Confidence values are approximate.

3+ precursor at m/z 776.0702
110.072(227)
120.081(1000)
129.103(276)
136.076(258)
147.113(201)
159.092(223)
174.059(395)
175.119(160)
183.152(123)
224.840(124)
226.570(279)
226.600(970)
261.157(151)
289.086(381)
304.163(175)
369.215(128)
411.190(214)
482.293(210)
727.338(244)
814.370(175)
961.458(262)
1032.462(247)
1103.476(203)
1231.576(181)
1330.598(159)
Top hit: (ac)-MDLPSLALIVGAAAFSPNPDER
Confidence in the match: 90%
Modified residues: acetylation on the N-terminus | Elemental formula: C103H164N26O33S | Calculated mass: 2325.1675 Da | Precursor mass error: +9.1 ppm | Cleavages seen: 7 of 21 | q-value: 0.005 | Observed mass: 2325.189 Da | Residues whose order the peaks leave open: L3-V10, G11-F15, P17-D20
Ions assigned: 175.119 = y1; 304.163 = y2; 727.338 = y6; 814.370 = y7; 1231.576 = y12; 174.059 = b1; 289.086 = b2; 369.215 = int. PSLA; 120.081 = imm. F

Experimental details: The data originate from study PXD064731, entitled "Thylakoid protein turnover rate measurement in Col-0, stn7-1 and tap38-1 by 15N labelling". In terms of species, the sample is from Arabidopsis thaliana. The study asks how state transitions affect thylakoid protein turnover in Arabidopsis. In vivo 15N labelling was used to measure turnover rates in wild type Col-0 and in stn7-1 and tap38-1 knockout mutants, which are locked in State I and State II respectively. Only two wild-type runs, at labelling time points T0 and T1, are present here. Recorded for this sample: strain: Col-0; genotype: wild type; treatment: 15N metabolic labelling. Proteins were proteolysed with trypsin. The measurements used Orbitrap Exploris 240 as the mass spectrometer and HCD for fragmentation.